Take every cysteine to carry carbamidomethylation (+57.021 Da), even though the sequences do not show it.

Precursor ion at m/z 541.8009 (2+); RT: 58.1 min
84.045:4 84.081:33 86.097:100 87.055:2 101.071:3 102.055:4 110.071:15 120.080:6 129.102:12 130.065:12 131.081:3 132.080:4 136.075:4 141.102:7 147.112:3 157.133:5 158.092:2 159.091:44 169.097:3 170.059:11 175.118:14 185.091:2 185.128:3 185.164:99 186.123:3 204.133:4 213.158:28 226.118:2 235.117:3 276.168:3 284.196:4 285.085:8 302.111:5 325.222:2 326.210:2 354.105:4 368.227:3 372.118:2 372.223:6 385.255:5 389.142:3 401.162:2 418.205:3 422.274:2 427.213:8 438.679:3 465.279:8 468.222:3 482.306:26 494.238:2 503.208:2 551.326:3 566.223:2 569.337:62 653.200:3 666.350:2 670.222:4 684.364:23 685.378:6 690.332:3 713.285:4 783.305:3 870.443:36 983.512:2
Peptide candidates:
1. VIWDSPPLR 0.99
Modified residues: none
Molecular formula: C51H79N13O13
Theoretical neutral mass: 1081.5920 Da
Precursor error: -4.4 ppm
Backbone bonds with an ion: 6 of 8
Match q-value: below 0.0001
From protein: Uncharacterized protein (NITMOv2_2263, A0A0K2GCT6)
Protein positions: 112-120
Species: Nitrospira moscoviensis
Measured neutral mass: 1081.587 Da
Order not fixed by the main ion series: V1-I2, P7-L8
Labelled peaks:
  175.12 y1
  385.26 y3
  482.31 y4
  569.34 y5
  684.36 y6
  870.44 y7
  213.16 b2
  158.09 y1-NH3
  368.23 y3-NH3
  465.28 y4-NH3
  551.33 y5-H2O
  276.17 y5-H2O²⁺
  666.35 y6-H2O
  427.21 y7-NH3²⁺
  185.16 a2
  185.09 int SP
  302.11 int WD
  389.14 int WDS
  86.10 imm. L/I
  159.09 imm. W

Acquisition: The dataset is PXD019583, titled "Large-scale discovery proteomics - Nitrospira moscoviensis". The sample material stems from Nitrospira moscoviensis. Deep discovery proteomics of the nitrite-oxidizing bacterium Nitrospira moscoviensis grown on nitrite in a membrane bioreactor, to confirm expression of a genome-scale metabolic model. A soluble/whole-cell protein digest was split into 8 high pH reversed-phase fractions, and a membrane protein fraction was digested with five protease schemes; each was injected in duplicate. Experimental condition: run type: fraction series; strain: M-1; genome: NZ_CP011801.1; material: cells; medium: NOB mineral salts medium with nitrite; setting: membrane bioreactor, steady state; extract: soluble protein fraction, high pH reversed-phase fractionated; fraction: high pH fraction 6. The protease here was trypsin. Source instrument: Q Exactive.